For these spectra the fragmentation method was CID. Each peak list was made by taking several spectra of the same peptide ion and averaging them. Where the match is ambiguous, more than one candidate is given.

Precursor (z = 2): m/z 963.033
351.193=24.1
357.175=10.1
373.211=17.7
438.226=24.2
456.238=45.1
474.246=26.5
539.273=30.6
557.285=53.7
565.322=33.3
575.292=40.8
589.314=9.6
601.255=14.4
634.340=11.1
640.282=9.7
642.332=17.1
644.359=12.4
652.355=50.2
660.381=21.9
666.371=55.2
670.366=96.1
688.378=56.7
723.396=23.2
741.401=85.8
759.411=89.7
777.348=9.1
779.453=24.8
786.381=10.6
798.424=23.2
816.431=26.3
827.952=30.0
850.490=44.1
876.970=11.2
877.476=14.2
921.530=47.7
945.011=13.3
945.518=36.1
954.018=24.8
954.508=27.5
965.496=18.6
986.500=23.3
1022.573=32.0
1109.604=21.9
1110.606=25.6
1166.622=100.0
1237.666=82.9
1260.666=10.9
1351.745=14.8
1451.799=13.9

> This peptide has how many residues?
20 residues.

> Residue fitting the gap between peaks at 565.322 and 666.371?
The residue matching the gap of 101.049 is threonine (T), residue mass 101.048.

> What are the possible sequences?
TAVTTTLAGSTAALTTLFGK - confident, 99%

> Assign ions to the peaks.
y3 351.193
y5 565.322
y6 666.371
y7 779.453
y8 850.490
y9 921.530
y10 1022.573
y11 1109.604
y12 1166.622
y13 1237.666
y15 1451.799
y18 2+ 876.970
b5 474.246
b6 575.292
b7 688.378
b8 759.411
b9 816.431
b5-H2O 456.238
b6-H2O 557.285
b7-H2O 670.366
b8-H2O 741.401
b9-H2O 798.424
b11-H2O 986.500
a7 660.381
parent-H2O 2+ 954.018
parent-NH3 2+ 954.508
y18 2+ 13C 877.476
y11 13C 1110.606